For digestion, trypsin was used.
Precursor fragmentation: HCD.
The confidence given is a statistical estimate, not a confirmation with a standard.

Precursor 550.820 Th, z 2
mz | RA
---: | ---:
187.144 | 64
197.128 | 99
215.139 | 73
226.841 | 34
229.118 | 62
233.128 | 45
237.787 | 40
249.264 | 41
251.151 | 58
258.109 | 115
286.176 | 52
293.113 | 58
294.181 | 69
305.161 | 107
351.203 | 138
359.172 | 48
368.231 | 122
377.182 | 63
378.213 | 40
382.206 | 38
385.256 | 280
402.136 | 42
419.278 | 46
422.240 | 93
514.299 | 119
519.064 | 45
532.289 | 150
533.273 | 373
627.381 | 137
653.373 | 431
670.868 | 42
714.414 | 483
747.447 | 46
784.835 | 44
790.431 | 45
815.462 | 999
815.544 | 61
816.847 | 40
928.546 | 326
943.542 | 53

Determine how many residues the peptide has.
The peptide has 10 residues.

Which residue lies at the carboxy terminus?
The residue is arginine (R).

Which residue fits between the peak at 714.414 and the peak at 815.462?
With a residue mass of 101.048, threonine (T) matches the gap of 101.048.

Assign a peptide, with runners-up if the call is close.
TAITSLEPLR
Assignment confidence: secure

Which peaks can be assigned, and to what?
815.462 y(7), 714.414 y(6), 928.546 y(8), 385.256 y(3), 627.381 y(5), 368.231 y(3)-NH3, 514.299 y(4), 197.128 int(IT-H2O), 215.139 int(IT), 187.144 int(IT-CO), 286.176 b(3)

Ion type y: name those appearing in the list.
y3, y4, y5, y6, y7 and y8.

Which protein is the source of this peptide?
Internalin-related protein (CT0836, Q8KE54), residues 311 to 320.

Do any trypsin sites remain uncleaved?
The peptide contains none.

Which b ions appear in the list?
b3.